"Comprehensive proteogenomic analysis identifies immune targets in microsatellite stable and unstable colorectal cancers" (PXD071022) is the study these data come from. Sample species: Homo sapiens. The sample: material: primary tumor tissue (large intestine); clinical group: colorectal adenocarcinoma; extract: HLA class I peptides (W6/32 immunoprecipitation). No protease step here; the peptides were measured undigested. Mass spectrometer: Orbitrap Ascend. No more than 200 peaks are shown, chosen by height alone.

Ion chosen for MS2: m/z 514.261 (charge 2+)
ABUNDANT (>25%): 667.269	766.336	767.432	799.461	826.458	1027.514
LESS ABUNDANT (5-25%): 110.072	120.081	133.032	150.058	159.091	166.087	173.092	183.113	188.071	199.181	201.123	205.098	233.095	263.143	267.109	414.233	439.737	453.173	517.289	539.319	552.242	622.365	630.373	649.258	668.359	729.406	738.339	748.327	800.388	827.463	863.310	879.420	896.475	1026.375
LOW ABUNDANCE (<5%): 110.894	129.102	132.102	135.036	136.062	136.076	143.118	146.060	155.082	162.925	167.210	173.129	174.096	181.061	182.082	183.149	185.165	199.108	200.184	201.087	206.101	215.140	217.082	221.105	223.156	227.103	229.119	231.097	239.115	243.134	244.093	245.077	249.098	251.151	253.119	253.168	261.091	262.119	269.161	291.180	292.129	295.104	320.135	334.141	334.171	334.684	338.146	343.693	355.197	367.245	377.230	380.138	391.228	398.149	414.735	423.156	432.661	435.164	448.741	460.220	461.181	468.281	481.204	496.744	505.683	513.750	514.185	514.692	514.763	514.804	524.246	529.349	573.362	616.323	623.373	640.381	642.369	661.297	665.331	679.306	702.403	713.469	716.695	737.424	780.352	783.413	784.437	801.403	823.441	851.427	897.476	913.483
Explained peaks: 205.10 (y1+) | 262.12 (y2+) | 517.29 (y4+) | 630.37 (y5+) | 767.43 (y6+) | 896.48 (y7+) | 448.74 (y7++) | 261.09 (b2+) | 398.15 (b3+) | 334.17 (b5++) | 439.74 (y7-H2O++) | 380.14 (b3-H2O+) | 233.10 (a2+) | 1027.51 (prec+) | 110.07 (imm(H)) | 159.09 (imm(W)) | 206.10 (y1+ M+1) | 897.48 (y7+ M+1)
Sequence: MEHIRVGW
Estimated confidence: almost certain
PTMs: none
Elemental formula: C46H70N14O11S
Theoretical neutral mass: 1026.5069 Da
Explained intensity: 20%